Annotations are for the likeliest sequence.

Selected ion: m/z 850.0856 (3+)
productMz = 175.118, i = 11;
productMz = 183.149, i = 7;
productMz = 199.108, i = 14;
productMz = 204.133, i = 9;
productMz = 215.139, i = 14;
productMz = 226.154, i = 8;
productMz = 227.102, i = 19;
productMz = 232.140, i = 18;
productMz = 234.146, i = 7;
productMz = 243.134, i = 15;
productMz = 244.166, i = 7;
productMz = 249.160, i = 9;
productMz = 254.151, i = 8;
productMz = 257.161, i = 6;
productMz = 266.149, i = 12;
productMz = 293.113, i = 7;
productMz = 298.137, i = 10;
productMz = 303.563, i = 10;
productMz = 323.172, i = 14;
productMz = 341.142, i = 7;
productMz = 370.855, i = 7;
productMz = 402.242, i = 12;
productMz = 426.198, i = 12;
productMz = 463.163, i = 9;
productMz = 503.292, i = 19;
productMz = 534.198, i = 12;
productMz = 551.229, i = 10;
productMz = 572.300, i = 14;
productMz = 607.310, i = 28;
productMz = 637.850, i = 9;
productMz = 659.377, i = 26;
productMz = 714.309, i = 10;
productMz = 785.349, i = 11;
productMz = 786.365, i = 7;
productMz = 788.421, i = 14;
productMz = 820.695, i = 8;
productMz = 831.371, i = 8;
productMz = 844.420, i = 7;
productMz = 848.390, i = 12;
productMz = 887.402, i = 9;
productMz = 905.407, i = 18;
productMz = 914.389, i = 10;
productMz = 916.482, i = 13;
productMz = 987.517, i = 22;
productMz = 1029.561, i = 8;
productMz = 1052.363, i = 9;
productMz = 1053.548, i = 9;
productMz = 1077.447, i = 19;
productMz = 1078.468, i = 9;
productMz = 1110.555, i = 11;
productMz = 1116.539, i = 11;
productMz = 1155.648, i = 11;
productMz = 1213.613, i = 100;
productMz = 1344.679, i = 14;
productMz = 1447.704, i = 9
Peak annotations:
175.12 y1+ +R
232.14 y2+ +G
402.24 y4+ +GI
503.29 y5+ +T
659.38 y7+ +GV
788.42 y8+ +E
916.48 y9+ +Q
987.52 y10+ +A
1116.54 y11+ +E
1213.61 y12+ +P
607.31 y12++
1447.70 y14+ +SF
551.23 b5+
848.39 b8+ +PSI
905.41 b9+ +G
463.16 b4-NH3+
534.20 b5-NH3+
831.37 b8-NH3+
887.40 b9-H2O+
844.42 prec-NH3+++
199.11 internal PE-CO
227.10 internal PE
298.14 internal PEA
426.20 internal PEAQ
Interpretation: QFGM(ox)APSIGPVSFPEAQEGVTGIGR
Match probability: 99%
Mods: oxidation on M4 | Theoretical neutral mass: 2547.2428 Da | Mass error: -3.1 ppm | Intensity explained: 58% | Cleavages seen: 14 of 24 | Taxon: Bos taurus

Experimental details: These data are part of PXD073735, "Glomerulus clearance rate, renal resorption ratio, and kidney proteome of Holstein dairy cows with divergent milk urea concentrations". The sample comes from Bos taurus. Sample conditions: strain: German Holstein; material: kidney cortex and medulla; medium: total mixed ration, 15% crude protein. Proteolysis: trypsin. Instrument | Q Exactive HF.